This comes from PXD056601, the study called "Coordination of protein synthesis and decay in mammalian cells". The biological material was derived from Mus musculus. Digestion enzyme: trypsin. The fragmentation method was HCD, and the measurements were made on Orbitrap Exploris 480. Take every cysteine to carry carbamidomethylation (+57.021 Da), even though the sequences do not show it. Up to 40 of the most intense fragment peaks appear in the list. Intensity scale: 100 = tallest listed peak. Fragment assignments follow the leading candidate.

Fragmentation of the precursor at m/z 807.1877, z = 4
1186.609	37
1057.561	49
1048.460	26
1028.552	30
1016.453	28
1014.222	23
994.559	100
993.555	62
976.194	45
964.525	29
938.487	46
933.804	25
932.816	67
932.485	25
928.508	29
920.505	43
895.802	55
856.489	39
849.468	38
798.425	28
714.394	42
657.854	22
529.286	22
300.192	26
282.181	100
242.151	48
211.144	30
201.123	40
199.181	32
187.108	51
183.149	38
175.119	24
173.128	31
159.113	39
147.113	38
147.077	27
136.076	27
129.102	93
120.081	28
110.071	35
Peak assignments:
147.113 → y1
159.113 → y3^2
849.468 → y9
920.505 → y10
1057.561 → y11
529.286 → y11^2
1186.609 → y12
657.854 → y13^2
714.394 → y14^2
928.508 → y18^2
1028.552 → y20^2
895.802 → y26^3
938.487 → y27^3
976.194 → y28^3
187.108 → b2
300.192 → b3
129.102 → y1-18
282.181 → b3-18
173.128 → int SL-28
201.123 → int SL
242.151 → int LQ
110.071 → H immonium
Top candidate: VSLLQGDLSEKEASLLDIKEHASSLASSGLK
ID confidence: probable
Elemental formula: C139H237N37O50
Theoretical neutral mass: 3224.7140 Da
Mass error: +2.4 ppm
Intensity explained: 59%
Bond coverage: 14 of 30
Protein match: ELKS/Rab6-interacting/CAST family member 1 (Erc1, Q99MI1)
Position in protein: 661-691
Protein's organism: Mus musculus
Observed mass: 3224.722 Da
Order not shown by the fragments: V1-S2, G6-K11, E12-A13, S14-D17, S23-S28, G29-L30